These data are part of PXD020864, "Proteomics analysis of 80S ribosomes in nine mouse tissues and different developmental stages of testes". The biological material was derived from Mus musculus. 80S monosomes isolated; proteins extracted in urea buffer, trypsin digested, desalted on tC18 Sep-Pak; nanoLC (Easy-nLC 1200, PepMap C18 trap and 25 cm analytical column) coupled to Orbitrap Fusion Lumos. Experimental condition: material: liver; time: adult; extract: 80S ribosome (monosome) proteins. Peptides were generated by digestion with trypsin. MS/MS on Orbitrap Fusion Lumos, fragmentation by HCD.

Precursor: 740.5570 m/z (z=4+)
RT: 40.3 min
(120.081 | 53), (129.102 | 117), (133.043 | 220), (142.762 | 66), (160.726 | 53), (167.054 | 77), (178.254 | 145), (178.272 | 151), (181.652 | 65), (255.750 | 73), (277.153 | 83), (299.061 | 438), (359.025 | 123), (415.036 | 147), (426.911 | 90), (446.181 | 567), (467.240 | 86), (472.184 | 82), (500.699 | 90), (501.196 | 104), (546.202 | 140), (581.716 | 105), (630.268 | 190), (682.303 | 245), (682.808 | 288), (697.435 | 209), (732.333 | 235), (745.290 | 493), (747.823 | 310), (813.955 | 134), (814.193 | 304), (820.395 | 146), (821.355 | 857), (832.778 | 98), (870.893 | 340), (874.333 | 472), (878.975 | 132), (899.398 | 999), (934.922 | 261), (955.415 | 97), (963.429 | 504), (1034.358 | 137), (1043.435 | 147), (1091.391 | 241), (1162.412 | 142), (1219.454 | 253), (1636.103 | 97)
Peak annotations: immonium F 120.081, y1-H2O 129.102, immonium C(cam) 133.043, b3 446.181, b9^2+ 546.202, b10^2+ 581.716, b5 630.268, y11^2+ 682.303, y11^2+ 13C 682.808, b6 745.290, y12^2+ 747.823, y6 820.395, y13^2+ 821.355, y14^2+ 870.893, b7 874.333, y15^2+ 899.398, y16^2+ 934.922, y17^2+ 963.429, b8 1034.358, y18^2+ 1043.435, b9 1091.391, b10 1162.412, b11 1219.454
Shortlist:
1) REC(cam)PSDEC(cam)GAGVFMGSHFDRHYC(cam)GK (high, 99%)
Modified residues: carbamidomethylation on C3, carbamidomethylation on C8 and carbamidomethylation on C23
Share of listed intensity explained: 69%
Bonds covered: 12 of 24
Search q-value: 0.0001
Protein match: Ubiquitin-ribosomal protein eS31 fusion protein (Rps27a, P62983)
Protein positions: 119-143
Protein's organism: Mus musculus
Precursor neutral mass: 2958.199 Da
Residues whose order the peaks leave open: R1-C3, P4-S5, G15-D19, R20-K25